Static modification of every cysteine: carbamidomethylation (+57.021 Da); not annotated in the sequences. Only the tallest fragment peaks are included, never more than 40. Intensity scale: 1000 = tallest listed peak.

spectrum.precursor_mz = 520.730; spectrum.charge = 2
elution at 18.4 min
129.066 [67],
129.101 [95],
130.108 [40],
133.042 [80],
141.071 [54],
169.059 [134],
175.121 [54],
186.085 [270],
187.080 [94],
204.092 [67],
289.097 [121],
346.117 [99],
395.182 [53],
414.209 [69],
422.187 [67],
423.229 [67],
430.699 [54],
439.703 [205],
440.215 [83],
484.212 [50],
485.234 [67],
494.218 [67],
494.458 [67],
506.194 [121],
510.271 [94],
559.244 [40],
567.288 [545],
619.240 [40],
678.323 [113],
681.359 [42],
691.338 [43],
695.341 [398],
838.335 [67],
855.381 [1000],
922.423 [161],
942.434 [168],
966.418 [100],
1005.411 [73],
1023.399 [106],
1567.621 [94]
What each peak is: 175.121 y1 +R, 423.229 y3 +FT, 510.271 y4 +S, 567.288 y5 +G, 695.341 y6 +Q, 855.381 y7 +C, 186.085 b2 +GQ, 346.117 b3 +C, 678.323 y6-NH3, 838.335 y7-NH3, 966.418 y8-NH3, 169.059 b2-NH3, 289.097 internal QC, 133.042 imm(C(cam))
Possible peptides: {"GQCQGSFTR": "secure, 99%"}
Mods: only the fixed ones
Formula: C41H65N15O15S
Calculated mass: 1039.4505 Da
Matched intensity: 60%
Backbone bonds with an ion: 6 of 8
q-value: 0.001
From protein: MGC68843 protein (A0A1Z5LC78)
Protein positions: 34-42
Organism: Ornithodoros moubata
Residues the ladder does not order: G1-Q2, F7-T8

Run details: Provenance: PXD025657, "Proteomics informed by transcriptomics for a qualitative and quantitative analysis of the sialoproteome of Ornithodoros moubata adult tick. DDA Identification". Biological source: Ornithodoros moubata. Recorded for this sample: material: saliva; time: adult. Protein cleavage by trypsin. Acquisition was done on TripleTOF 6600.